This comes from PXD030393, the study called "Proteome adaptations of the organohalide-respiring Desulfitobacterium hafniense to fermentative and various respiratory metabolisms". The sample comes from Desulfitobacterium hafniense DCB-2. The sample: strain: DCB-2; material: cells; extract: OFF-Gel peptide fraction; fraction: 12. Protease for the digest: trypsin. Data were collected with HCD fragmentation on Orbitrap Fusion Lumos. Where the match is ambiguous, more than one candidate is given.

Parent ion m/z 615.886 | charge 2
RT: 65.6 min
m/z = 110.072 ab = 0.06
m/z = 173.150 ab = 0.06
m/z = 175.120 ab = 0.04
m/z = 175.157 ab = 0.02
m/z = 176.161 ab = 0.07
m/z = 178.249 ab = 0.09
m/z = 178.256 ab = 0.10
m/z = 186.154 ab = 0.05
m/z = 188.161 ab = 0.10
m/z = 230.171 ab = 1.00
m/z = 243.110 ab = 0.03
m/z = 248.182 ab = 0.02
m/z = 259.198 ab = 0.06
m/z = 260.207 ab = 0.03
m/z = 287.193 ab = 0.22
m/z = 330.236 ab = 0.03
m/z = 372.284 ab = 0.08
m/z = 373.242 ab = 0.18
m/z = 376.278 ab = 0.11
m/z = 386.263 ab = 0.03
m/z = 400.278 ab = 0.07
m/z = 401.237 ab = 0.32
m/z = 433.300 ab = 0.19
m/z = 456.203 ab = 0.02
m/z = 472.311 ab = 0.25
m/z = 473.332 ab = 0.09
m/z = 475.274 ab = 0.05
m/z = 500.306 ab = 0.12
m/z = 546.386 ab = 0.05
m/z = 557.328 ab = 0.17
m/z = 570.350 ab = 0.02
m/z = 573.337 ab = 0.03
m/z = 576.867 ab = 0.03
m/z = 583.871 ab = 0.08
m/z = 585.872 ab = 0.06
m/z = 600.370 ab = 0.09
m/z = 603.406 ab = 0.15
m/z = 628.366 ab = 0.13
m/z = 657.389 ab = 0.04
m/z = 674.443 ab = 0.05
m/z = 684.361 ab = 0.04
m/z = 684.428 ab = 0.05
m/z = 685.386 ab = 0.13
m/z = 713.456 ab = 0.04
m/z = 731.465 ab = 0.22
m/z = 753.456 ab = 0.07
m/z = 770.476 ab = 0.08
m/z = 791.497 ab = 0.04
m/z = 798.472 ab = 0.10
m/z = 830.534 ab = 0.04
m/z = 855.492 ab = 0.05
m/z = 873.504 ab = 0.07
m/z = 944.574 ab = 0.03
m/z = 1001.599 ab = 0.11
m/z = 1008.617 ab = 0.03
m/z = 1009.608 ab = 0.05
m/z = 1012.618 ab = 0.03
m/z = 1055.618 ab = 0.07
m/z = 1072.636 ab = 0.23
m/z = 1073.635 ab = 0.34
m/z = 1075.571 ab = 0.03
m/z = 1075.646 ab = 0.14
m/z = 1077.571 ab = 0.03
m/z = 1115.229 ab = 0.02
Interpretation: [TMT6plex]-GNVGAGLGK[TMT6plex]
Reliability: confident
Mods: a TMT 6/10/11-plex tag on the N-terminus and a TMT 6/10/11-plex tag on K9
Formula: C48[13C]8H97N13[15N]2O15
Calculated monoisotopic mass: 1229.7498 Da
Protein match: Small ribosomal subunit protein uS5 (rpsE, B8G1Y3)
Location: 44-52
Precursor neutral mass: 1229.757 Da
Cleavage: one end was not made by the enzyme
Annotated peaks: 376.278 (y(1)); 433.300 (y(2)); 546.386 (y(3)); 603.406 (y(4)); 674.443 (y(5)); 731.465 (y(6)); 830.534 (y(7)); 944.574 (y(8)); 287.193 (b(1)); 401.237 (b(2)); 500.306 (b(3)); 557.328 (b(4)); 628.366 (b(5)); 685.386 (b(6)); 798.472 (b(7)); 855.492 (b(8)); 259.198 (a(1)); 373.242 (a(2)); 472.311 (a(3)); 600.370 (a(5)); 657.389 (a(6)); 770.476 (a(7)); 230.171 (cleaved tag)